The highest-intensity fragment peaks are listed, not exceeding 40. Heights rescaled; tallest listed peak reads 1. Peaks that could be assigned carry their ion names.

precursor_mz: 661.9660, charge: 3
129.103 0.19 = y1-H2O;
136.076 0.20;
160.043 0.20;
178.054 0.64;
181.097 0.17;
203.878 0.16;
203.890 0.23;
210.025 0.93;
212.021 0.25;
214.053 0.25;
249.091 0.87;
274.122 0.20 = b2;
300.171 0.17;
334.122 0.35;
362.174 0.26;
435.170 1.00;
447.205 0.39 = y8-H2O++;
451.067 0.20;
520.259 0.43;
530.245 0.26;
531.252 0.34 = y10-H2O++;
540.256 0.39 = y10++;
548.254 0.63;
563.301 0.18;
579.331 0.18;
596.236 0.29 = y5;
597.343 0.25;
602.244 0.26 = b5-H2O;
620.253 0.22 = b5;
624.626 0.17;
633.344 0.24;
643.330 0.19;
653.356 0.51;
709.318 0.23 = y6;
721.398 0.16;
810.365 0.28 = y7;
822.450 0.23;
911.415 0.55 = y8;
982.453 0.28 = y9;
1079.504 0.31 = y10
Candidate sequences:
  LC(cam)C(cam)SVPTSPATTIC(cam)SSDK [highly likely]
Mods: carbamidomethylation on C2, carbamidomethylation on C3 and carbamidomethylation on C14 | Theoretical neutral mass: 1982.8747 Da | Mass error: +0.7 ppm | Share of listed intensity explained: 30% | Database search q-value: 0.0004 | Precursor neutral mass: 1982.876 Da | Residues whose order the peaks leave open: L1-C2, C3-V5, P6-S8, C14-K18

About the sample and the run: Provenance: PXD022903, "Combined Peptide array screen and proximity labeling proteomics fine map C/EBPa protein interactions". The sample was obtained from Homo sapiens. Sample conditions: strain: NB4; material: cells; genotype: BirA* ligase only (control); extract: neutravidin pulldown of biotinylated proteins; method: BioID, label-free DDA, Q Exactive HF-X. The protease here was trypsin. Peptide fragmentation: HCD.